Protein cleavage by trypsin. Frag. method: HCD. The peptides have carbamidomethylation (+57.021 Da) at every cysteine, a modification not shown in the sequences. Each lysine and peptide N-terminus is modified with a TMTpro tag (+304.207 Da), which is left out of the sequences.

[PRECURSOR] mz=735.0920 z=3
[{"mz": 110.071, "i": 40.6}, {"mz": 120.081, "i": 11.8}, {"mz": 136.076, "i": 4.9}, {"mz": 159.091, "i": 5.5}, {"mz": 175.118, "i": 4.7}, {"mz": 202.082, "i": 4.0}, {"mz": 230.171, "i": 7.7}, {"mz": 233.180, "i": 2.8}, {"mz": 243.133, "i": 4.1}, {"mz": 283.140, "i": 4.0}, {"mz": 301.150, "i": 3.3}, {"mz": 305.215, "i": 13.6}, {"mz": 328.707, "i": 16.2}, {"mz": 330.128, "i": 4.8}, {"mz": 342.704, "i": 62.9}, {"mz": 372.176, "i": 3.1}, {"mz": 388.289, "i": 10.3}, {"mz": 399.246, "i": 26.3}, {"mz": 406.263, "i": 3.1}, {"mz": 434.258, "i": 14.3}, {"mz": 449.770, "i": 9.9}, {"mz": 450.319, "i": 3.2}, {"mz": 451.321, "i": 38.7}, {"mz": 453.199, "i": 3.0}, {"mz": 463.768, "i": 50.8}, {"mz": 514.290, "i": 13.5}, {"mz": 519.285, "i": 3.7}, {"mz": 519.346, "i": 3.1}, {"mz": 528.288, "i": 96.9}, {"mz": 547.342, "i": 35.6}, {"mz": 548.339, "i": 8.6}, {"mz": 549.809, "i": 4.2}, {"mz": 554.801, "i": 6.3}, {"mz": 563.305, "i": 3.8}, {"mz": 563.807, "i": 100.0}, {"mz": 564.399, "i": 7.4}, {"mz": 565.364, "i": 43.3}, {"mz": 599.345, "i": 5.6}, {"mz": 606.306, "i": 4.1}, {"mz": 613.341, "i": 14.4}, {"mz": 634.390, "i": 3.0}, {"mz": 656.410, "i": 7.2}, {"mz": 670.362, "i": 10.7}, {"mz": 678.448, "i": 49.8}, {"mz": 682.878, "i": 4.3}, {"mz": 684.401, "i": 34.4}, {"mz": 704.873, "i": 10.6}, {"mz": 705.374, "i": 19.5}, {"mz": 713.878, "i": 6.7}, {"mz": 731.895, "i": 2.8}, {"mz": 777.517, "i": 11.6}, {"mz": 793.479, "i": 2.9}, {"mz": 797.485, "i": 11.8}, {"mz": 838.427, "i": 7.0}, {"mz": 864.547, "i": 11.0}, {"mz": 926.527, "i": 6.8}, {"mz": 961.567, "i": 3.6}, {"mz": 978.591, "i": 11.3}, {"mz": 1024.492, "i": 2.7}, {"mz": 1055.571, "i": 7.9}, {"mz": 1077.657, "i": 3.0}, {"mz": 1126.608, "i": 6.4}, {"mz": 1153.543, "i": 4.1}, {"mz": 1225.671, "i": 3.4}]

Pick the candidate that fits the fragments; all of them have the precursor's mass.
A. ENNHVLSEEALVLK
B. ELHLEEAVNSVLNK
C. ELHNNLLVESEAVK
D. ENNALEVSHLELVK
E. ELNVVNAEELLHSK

The answer is B, ELHLEEAVNSVLNK.

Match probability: 0.99
Ion assignments:
563.807 b(7)++
528.288 b(6)++
342.704 b(3)++
463.768 b(5)++
678.448 y(3)
565.364 y(2)
110.071 Imm-H
451.321 y(1)
547.342 b(2)
684.401 b(3)
399.246 b(4)++
613.341 b(8)++
434.258 b(1)
305.215 whole tag
797.485 b(4)
777.517 y(4)
978.591 y(6)
864.547 y(5)
670.362 b(9)++
704.873 b(10)-H2O++
548.339 y(2)-NH3
1055.571 b(6)
656.410 a(3)
926.527 b(5)
713.878 b(10)++
1126.608 b(7)
554.801 b(7)-H2O++
330.128 internal EEA
243.133 internal LE
283.140 internal VNS-H2O
202.082 internal NS
519.285 b(6)-H2O++
961.567 y(6)-NH3
1225.671 b(8)
301.150 internal VNS
372.176 internal LEE
406.263 a(1)
519.346 a(2)
1077.657 y(7)